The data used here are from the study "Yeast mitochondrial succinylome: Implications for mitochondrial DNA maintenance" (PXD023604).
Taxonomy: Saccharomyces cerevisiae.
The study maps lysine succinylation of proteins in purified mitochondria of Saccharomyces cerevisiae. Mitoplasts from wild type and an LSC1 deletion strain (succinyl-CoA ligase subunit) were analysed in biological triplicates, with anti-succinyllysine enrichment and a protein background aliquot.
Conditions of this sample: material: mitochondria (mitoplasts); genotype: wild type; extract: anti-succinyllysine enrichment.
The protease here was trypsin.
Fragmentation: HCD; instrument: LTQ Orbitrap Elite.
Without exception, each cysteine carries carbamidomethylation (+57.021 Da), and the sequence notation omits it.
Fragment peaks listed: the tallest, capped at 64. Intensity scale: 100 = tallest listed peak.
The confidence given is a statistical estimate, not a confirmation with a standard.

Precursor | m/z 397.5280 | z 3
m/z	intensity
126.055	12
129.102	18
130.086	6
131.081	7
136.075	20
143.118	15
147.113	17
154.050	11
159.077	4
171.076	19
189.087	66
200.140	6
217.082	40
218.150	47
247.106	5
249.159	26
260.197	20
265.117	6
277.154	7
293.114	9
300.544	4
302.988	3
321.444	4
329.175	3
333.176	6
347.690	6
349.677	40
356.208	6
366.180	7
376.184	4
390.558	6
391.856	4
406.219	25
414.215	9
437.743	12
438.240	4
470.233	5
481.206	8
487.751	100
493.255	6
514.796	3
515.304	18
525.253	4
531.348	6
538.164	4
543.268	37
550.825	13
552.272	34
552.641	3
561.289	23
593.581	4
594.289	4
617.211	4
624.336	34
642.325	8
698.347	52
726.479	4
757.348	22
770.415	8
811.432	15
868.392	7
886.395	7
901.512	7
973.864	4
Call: SEYLHK[+100.0160]DAK (90%)
Chemical formula: C52H79N13O19; Theoretical neutral mass: 1189.5615 Da; Precursor error: +0.5 ppm; Share of listed intensity explained: 64%; Backbone bonds with an ion: 8 of 8; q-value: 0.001; Source protein: Flavohemoprotein (YHB1, P39676); Position in protein: 239-247; Species: Saccharomyces cerevisiae; Measured neutral mass: 1189.562 Da; Peptide ends: one end was not made by the enzyme
Identified fragments:
129.102 y1-H2O
130.086 y1-NH3
136.075 Imm-Y
147.113 y1
189.087 a2
200.140 y2-H2O
217.082 b2
218.150 y2
249.159 internal-YL-CO
265.117 internal-EY-CO
277.154 internal-YL
293.114 internal-EY
333.176 y3
349.677 y5(2+)
366.180 internal-HK[+100.0160]
391.856 prec-NH3(3+)
406.219 y6(2+)
414.215 internal-YLH
481.206 internal-HK[+100.0160]D
487.751 y7(2+)
552.272 y8(2+)
561.289 y4
594.289 internal-LHK[+100.0160]D
642.325 internal-YLHK[+100.0160]
698.347 y5
811.432 y6